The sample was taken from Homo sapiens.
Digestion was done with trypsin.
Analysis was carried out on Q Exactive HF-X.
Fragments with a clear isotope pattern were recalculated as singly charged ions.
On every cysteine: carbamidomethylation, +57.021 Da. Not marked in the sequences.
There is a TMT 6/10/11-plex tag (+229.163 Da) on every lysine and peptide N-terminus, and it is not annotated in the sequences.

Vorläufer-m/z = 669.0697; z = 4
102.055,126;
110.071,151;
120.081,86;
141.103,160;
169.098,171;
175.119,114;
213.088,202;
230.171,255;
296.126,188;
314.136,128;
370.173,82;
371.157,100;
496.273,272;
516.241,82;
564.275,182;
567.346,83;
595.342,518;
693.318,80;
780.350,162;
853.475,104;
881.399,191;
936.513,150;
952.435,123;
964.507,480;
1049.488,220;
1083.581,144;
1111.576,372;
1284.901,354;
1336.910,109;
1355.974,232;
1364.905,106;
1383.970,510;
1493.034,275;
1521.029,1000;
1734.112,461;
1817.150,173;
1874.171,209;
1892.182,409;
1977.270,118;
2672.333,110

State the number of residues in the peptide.
The peptide has 23 residues.

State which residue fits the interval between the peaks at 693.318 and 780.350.
For a gap of 87.032, the match is serine (S), with residue mass 87.032.

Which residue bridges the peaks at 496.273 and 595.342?
gap=99.069; residue=valine (V); residue mass=99.068

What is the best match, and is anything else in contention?
* EHVPSGQFPDTEAPATSETSNSR: near certain

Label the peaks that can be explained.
{"102.055": "immonium E", "110.071": "immonium H", "120.081": "immonium F", "175.119": "y1", "230.171": "tag ion", "296.126": "PDT-18 internal", "314.136": "PDT internal", "370.173": "PSGQ internal", "496.273": "b2", "516.241": "y10-18^2", "564.275": "y5", "567.346": "a3", "595.342": "b3", "693.318": "y6", "780.350": "y7", "881.399": "y8", "936.513": "a7", "952.435": "y9", "964.507": "b7", "1049.488": "y10", "1083.581": "a8", "1111.576": "b8"}

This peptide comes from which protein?
Starch-binding domain-containing protein 1 (STBD1, O95210), residues 113 to 135.

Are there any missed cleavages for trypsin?
No.

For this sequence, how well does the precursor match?
The theoretical m/z is 669.0702, which gives an error of -0.8 ppm.

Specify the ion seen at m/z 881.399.
m/z 881.399 is labelled y8, which refers to the last 8 residues (TSETSNSR), charge 1+.